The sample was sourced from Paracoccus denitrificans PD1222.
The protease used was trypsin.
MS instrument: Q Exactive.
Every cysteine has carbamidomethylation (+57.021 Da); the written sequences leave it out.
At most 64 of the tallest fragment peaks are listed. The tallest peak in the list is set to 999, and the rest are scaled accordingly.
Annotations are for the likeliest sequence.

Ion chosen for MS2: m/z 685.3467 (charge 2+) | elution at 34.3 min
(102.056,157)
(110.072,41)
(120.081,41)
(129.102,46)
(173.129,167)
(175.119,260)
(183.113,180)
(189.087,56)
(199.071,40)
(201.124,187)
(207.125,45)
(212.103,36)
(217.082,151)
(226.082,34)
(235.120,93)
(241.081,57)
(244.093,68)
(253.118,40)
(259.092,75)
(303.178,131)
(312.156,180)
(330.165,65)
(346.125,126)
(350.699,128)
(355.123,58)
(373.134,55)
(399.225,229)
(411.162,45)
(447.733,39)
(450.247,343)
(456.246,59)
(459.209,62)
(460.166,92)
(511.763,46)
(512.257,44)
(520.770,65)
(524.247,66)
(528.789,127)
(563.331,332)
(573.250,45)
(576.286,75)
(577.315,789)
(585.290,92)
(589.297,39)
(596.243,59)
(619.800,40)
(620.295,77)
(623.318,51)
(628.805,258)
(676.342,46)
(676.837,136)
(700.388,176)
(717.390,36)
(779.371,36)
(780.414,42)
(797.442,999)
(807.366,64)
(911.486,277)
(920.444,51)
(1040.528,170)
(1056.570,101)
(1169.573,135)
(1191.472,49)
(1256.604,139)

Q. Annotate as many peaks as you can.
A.
* 102.056 = E immonium
* 110.072 = H immonium
* 120.081 = F immonium
* 173.129 = a2
* 175.119 = y1
* 183.113 = b2-H2O
* 189.087 = internal SE-CO
* 199.071 = internal SE-H2O
* 201.124 = b2
* 207.125 = internal PH-CO
* 212.103 = internal NP
* 217.082 = internal SE
* 226.082 = internal EN-H2O
* 235.120 = internal PH
* 241.081 = internal EE-H2O
* 244.093 = internal EN
* 259.092 = internal EE
* 303.178 = y2
* 312.156 = b3-H2O
* 330.165 = b3
* 346.125 = internal SEE
* 350.699 = y5++
* 355.123 = internal EEN-H2O
* 373.134 = internal EEN
* 399.225 = y6++
* 447.733 = y7-NH3++
* 450.247 = y3
* 456.246 = y7++
* 459.209 = b4
* 460.166 = internal SEEN
* 511.763 = y8-H2O++
* 512.257 = y8-NH3++
* 520.770 = y8++
* 563.331 = y4
* 573.250 = b5
* 576.286 = y9-H2O++
* 585.290 = y9++
* 619.800 = y10-H2O++
* 620.295 = y10-NH3++
* 628.805 = y10++
* 676.342 = p-H2O++
* 676.837 = p-NH3++
* 700.388 = y5
* 779.371 = a7
* 780.414 = y6-NH3
* 797.442 = y6
* 807.366 = b7
* 911.486 = y7
* 920.444 = b8
* 1040.528 = y8
* 1169.573 = y9
* 1256.604 = y10

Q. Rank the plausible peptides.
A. ISEENPHLFQR
Probability: 99%